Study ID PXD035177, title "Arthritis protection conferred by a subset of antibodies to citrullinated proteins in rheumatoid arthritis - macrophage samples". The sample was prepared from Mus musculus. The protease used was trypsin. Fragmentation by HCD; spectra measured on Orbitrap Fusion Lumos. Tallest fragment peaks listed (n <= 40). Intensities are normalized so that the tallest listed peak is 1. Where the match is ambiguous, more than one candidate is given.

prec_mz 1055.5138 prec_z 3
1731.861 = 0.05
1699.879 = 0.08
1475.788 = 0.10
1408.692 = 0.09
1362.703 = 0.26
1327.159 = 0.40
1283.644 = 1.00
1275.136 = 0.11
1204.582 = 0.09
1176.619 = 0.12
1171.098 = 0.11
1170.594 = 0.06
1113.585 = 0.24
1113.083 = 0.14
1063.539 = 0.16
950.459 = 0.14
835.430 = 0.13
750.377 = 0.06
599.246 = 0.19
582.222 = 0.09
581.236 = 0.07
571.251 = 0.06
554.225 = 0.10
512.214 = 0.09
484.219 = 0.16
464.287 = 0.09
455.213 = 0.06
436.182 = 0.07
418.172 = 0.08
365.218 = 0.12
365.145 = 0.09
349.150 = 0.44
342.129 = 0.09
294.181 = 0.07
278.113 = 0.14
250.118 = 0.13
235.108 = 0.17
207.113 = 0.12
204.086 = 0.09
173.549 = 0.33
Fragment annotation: y2 +FK = 294.181, y3 +A = 365.218, y4 +V = 464.287, y7 +QQD = 835.430, y8 +D = 950.459, y9 +L = 1063.539, y10 +L = 1176.619, y11 +W = 1362.703, y12 +I = 1475.788, y14 +SH = 1699.879, y19++ = 1113.083, y20++ +D = 1170.594, y22++ +PE = 1283.644, y23++ +S = 1327.159, y24++ +Y = 1408.692, b2 +YA = 235.108, b3 +N = 349.150, b4 +Y = 512.214, b5 +S = 599.246, y22-NH3++ = 1275.136, b5-H2O = 581.236, b5-NH3 = 582.222, a2 = 207.113, a4 = 484.219, a5 = 571.251, int NY-CO = 250.118, int NY = 278.113, int PED = 342.129, int NYS = 365.145, int ANYS = 436.182, int PEDL = 455.213, y19++ iso1 = 1113.585, y20++ iso1 = 1171.098
Likeliest peptide: YANYSPEDLPSLDSHIWLLDQQDVAFK 99%
Mods: none; Formula: C145H210N34O46; Theoretical neutral mass: 3163.5138 Da; Share of listed intensity explained: 87%; Cleavages seen: 16 of 26; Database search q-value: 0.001; Measured neutral mass: 3163.520 Da; Order taken from the database: Y1-A2, P6-E7, L9-D13, S14-H15, Q21-D23, F26-K27